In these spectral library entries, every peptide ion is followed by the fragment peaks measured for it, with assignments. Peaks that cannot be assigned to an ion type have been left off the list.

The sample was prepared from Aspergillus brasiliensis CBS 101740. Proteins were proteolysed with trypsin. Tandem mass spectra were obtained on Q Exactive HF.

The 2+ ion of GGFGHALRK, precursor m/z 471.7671
120.081 [100] F immonium; 487.336 [51] y_4; 312.700 [49] y_5^2; 341.211 [37] y_6^2;
681.415 [34] y_6; 414.745 [25] y_7^2; 624.394 [24] y_5; 129.102 [17] y_1-H2O;
443.257 [16] y_8^2; 416.299 [16] y_3; 110.071 [15] H immonium; 428.205 [15] a_5;
84.081 [15] K-NH3 immonium; 463.262 [13] parent-H2O^2+i; 462.763 [11] parent-H2O^2; 456.198 [11] b_5;
398.712 [10] b_8^2; 262.117 [9] b_3; 195.088 [9] internal GH; 303.213 [8] y_2;
527.236 [8] b_6; 379.209 [8] internal GHAL; 147.112 [7] y_1; 177.102 [6] internal GF-CO;
499.242 [6] a_6; 115.051 [5] b_2; 205.097 [5] internal GF; 244.108 [4] b_3-H2O;
319.141 [4] b_4; 332.699 [3] y_6-NH3^2; 291.146 [3] a_4; 304.187 [3] y_5-NH3^2;
209.103 [3] internal HA; 342.156 [3] internal FGH; 87.056 [3] a_2; 434.741 [3] y_8-NH3^2;
640.320 [2] b_7
How sure: 99%

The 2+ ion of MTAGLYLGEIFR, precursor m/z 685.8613
897.482 [100] y_7; 1138.625 [69] y_10; 734.420 [58] y_6; 621.332 [58] y_5;
1067.584 [53] y_9; 175.119 [45] y_1; 136.076 [35] Y immonium; 215.086 [29] b_2-H2O;
120.081 [26] F immonium; 233.095 [26] b_2; 230.113 [25] internal TAG; 104.053 [23] M immonium;
205.100 [22] a_2; 1010.570 [20] y_8; 361.154 [17] b_4; 1239.677 [15] y_11;
286.123 [15] b_3-H2O; 242.150 [14] internal AGL
How sure: 99%

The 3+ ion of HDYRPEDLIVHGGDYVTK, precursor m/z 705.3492
1238.608 [100] b_10; 876.415 [95] y_8; 513.732 [84] b_8^2; 248.161 [78] y_2;
802.865 [71] b_14^2; 457.193 [64] b_7^2; 739.369 [64] y_7; 1026.464 [62] b_8;
438.710 [51] y_8^2; 1139.540 [51] b_9; 147.112 [43] y_1; 913.380 [42] b_7;
253.090 [34] b_2
How sure: 99%

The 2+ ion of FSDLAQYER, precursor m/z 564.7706
120.081 [100] F immonium; 86.097 [34] L/I immonium; 666.320 [23] y_5; 175.118 [22] y_1;
207.112 [22] a_2; 894.429 [19] y_7; 779.397 [15] y_6; 136.075 [15] Y immonium;
981.453 [14] y_8; 595.281 [14] y_4; 350.134 [12] b_3; 467.224 [10] y_3;
332.122 [10] b_3-H2O; 201.122 [9] internal DL-CO; 235.107 [7] b_2; 229.117 [5] internal DL
How sure: 99%